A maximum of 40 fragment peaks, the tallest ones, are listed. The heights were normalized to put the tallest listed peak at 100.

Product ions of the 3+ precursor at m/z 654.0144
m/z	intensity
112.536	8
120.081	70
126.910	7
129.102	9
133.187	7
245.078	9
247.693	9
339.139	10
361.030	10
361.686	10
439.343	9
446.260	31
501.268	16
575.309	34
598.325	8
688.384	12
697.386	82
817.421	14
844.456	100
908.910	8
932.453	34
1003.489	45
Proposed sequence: SGIKDPVFIADEIEGLEK
Probability correct: 0.99
Alternative assignments: nothing close
Explained intensity: 86% | Protein match: Sodium:alanine symporter (CD630_16960, Q186Q3) | Organism: Clostridioides difficile | Residues whose order the peaks leave open: S1-D5, G15-K18
Peaks accounted for: 120.081 [immonium F] | 129.102 [y1-18] | 245.078 [internal DE] | 446.260 [y4] | 501.268 [b5] | 575.309 [y5] | 598.325 [b6] | 688.384 [y6] | 697.386 [b7] | 817.421 [y7] | 844.456 [b8] | 932.453 [y8] | 1003.489 [y9]

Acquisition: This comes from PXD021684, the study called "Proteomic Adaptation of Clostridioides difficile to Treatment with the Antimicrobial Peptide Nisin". Taxon: Clostridioides difficile 630. The sample: strain: 630Δerm; genotype: wild type; material: cells; medium: brain heart infusion; treatment: none (control, before nisin); time: 0 min; extract: membrane fraction; method: Q Exactive, top10 DDA. The proteins underwent trypsin digestion. The fragments were produced by HCD.